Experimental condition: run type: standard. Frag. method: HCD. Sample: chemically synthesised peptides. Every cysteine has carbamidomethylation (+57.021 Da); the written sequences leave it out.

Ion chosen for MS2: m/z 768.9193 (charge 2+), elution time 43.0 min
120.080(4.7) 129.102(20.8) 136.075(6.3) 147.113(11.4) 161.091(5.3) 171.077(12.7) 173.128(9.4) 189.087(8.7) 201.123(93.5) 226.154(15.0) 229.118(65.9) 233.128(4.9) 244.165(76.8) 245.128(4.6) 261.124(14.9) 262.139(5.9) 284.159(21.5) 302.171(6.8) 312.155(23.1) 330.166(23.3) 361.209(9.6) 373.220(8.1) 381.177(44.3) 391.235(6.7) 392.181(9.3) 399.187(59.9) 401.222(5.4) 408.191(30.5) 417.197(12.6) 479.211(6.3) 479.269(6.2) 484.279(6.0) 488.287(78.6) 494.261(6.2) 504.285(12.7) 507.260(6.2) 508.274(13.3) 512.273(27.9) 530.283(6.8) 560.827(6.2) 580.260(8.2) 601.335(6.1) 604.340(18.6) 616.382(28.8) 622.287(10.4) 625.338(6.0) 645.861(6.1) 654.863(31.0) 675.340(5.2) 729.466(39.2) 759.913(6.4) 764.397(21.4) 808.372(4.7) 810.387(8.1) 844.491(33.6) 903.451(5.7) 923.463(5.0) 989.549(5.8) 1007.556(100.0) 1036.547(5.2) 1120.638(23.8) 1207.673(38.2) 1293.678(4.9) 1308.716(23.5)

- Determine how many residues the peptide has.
  Residues: 13.

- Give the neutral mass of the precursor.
  1535.824 Da, calculated as (m/z − 1.00728) × 2.

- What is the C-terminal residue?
  Residue: lysine (K).

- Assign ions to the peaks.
  y(1) 147.113, y(2) 244.165, y(3) 391.235, y(4) 488.287, y(5) 616.382, y(6) 729.466, y(7) 844.491, y(8) 1007.556, y(8)²⁺ 504.285, y(9) 1120.638, y(9)²⁺ 560.827, y(10) 1207.673, y(10)²⁺ 604.340, y(11) 1308.716, y(11)²⁺ 654.863, b(2) 229.118, b(3) 330.166, b(4) 417.197, b(5) 530.283, b(7) 808.372, b(11) 1293.678, y(1)-H2O 129.102, y(2)-H2O 226.154, y(3)-H2O 373.220, y(8)-H2O 989.549, y(11)-H2O²⁺ 645.861, b(3)-H2O 312.155, b(4)-H2O 399.187, b(5)-H2O 512.273, b(6)-H2O 675.340, b(8)-H2O 903.451, a(2) 201.123, a(3) 302.171, precursor-H2O²⁺ 759.913, int. TS-CO 161.091, int. TS-H2O 171.077, int. TS 189.087, int. PF 245.128, int. IYD 392.181, int. SIYD 479.211, immonium F 120.080, immonium Y 136.075

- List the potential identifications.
  DLTSIYDIKPFPK 99%

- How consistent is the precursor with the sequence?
  m/z calculated: 768.9190. Resulting error: +0.3 ppm.

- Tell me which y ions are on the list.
  y1, y2, y3, y4, y5, y6, y7, y8, y9, y10 and y11.

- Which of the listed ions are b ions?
  b2, b3, b4, b5, b7 and b11.